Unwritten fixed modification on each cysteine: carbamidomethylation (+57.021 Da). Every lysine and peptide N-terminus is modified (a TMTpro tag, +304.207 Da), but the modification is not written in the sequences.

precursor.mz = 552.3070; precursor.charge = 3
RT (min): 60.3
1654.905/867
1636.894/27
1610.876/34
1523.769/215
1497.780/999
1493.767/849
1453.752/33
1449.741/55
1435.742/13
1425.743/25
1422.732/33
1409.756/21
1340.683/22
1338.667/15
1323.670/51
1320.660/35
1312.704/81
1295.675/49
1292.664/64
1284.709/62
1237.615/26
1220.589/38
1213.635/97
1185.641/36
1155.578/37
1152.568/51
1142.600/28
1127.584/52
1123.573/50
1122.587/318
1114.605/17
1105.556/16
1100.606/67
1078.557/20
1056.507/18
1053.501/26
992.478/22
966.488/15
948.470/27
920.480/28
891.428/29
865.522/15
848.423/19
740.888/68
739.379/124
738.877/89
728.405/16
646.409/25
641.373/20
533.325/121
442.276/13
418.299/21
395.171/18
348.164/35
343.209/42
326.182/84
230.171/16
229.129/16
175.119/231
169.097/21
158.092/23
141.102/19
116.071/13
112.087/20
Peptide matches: unidentified
Observed mass: 1653.899 Da

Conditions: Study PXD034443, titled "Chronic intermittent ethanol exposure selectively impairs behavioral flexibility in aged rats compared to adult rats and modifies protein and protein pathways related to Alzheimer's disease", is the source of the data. The sample was prepared from Rattus norvegicus. The sample: material: hippocampus; time: aged (70 weeks old at start); tmt mix: ethanol gavage and water gavage rats; fraction: 6. Proteins were proteolysed with trypsin. Acquisition instrument: Q Exactive HF.